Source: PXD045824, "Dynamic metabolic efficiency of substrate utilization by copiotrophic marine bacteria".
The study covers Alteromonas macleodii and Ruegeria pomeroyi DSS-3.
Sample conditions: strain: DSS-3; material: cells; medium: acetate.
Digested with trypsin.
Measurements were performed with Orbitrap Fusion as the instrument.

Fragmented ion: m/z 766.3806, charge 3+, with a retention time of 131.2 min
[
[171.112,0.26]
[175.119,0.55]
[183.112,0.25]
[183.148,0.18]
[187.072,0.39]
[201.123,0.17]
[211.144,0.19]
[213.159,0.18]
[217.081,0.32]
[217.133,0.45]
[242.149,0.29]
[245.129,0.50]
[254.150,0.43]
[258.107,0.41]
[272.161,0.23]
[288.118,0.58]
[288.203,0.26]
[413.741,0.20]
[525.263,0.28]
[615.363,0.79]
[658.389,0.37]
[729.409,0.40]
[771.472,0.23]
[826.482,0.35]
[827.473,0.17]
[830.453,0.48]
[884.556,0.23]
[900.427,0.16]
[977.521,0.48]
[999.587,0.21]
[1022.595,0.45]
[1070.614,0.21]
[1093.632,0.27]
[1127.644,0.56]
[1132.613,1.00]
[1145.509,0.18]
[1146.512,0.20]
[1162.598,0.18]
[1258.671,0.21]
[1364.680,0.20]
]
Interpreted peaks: y1 at 175.12, b2 at 187.07, b3 at 258.11, y2 at 288.20, b6-H2O at 525.26, y5 at 615.36, y6 at 729.41, y7 at 830.45, y8 at 977.52, y10 at 1162.60
Ranking: {"GEAATLPFFSNGQFTNPMVLR": "probable, 90%"}
Modifications: none; Elemental formula: C104H157N27O30S; Calculated mass: 2296.1310 Da; Mass error: -4.8 ppm; Cleavages seen: 9 of 20; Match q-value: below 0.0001
Likely also present: VAALLSGDVDFIAPVPPTDLKR [z=3] - b2 at 171.11, b3 at 242.15, y7 at 826.48, y9 at 1022.60, y10 at 1093.63